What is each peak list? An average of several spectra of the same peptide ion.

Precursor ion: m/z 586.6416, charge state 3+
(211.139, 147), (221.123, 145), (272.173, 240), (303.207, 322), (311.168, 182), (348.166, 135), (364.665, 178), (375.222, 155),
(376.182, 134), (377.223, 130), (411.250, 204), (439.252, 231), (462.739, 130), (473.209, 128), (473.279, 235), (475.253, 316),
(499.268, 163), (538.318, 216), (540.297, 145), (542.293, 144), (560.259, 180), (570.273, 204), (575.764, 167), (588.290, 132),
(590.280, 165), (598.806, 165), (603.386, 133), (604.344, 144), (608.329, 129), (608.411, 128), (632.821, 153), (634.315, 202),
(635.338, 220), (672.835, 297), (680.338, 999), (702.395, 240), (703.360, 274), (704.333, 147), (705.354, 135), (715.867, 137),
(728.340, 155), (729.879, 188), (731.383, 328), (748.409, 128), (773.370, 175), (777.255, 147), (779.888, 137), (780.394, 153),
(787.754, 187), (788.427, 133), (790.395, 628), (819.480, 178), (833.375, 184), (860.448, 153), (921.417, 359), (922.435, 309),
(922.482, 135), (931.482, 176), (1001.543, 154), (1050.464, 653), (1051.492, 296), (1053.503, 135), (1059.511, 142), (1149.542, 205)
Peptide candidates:
- C[Carbamidomethyl]AQILLEAGAAVDALDK, strong, 90%
PTMs: carbamidomethylation on C1 | Theoretical neutral mass: 1756.9029 Da | Matched intensity: 6% | Order taken from the database: C1-I4, E7-A10, A11-A14, L15-K17
Peak identities:
- 375.222: y3
- 731.383: y7
- 1059.511: y11
- 473.209: b4

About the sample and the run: The sample was sourced from Zea mays. The data were collected using CID fragmentation.